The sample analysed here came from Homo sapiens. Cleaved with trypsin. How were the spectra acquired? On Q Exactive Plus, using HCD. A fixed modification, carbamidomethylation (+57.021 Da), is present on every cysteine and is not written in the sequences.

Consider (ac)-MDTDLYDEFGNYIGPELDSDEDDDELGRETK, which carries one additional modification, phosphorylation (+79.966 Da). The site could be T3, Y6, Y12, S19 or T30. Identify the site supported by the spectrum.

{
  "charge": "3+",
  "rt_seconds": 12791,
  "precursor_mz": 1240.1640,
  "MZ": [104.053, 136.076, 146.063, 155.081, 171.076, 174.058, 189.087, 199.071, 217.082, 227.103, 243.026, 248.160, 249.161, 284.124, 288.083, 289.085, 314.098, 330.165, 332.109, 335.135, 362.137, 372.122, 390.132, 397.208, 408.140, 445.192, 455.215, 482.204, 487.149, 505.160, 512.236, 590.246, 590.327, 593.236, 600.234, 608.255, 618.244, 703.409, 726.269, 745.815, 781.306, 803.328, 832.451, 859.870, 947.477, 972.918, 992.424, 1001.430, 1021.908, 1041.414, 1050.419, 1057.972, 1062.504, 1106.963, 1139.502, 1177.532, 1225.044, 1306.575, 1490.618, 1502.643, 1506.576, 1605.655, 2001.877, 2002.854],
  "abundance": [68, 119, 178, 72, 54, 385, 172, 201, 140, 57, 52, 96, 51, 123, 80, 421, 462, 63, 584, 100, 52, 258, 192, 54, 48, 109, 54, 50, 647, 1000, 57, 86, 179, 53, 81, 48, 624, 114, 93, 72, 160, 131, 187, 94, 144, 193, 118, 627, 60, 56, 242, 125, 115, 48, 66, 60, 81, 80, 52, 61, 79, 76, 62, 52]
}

Putting the modification on S19 matches y17^2 at 1021.908, y18^2 at 1050.419 and b12 at 1506.576; putting it on Y12 does not. With the modification on S19 there is a fit to y5 at 590.327, y7 at 832.451 and y8 at 947.477; with it on T30 there is not. The ions b6 at 781.306, y18^2 at 1050.419 and b12 at 1506.576 fit S19 and not Y6. Site = S19; peptide = (ac)-MDTDLYDEFGNYIGPELDS(ph)DEDDDELGRETK.

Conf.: 99%
Peak annotations: 248.160 y2, 590.327 y5, 703.409 y6, 832.451 y7, 947.477 y8, 1062.504 y9, 1177.532 y10, 1306.575 y11, 1021.908 y17^2, 1050.419 y18^2, 1106.963 y19^2, 174.058 b1, 289.085 b2, 390.132 b3, 505.160 b4, 618.244 b5, 781.306 b6, 1506.576 b12, 1490.618 y13-H3PO4, 745.815 y13-H3PO4^2, 1605.655 y14-H3PO4, 803.328 y14-H3PO4^2, 859.870 y15-H3PO4^2, 972.918 y17-H3PO4^2, 1001.430 y18-H3PO4^2, 1041.414 y18-H2O^2, 1057.972 y19-H3PO4^2, 1139.502 y20-H3PO4^2, 1225.044 y22-H3PO4^2, 372.122 b3-H2O, 487.149 b4-H2O, 600.234 b5-H2O, 146.063 a1, 362.137 a3, 590.246 a5, 155.081 int GP, 189.087 int DT-CO, 199.071 int DT-H2O, 217.082 int DT, 227.103 int PE, 284.124 int GPE, 314.098 int DTD-H2O, 330.165 int TDL, 332.109 int DTD, 335.135 int GNY, 397.208 int IGPE, 408.140 int YDE, 445.192 int DTDL, 455.215 int PELD, 482.204 int FGNY, 104.053 M immonium, 136.076 Y immonium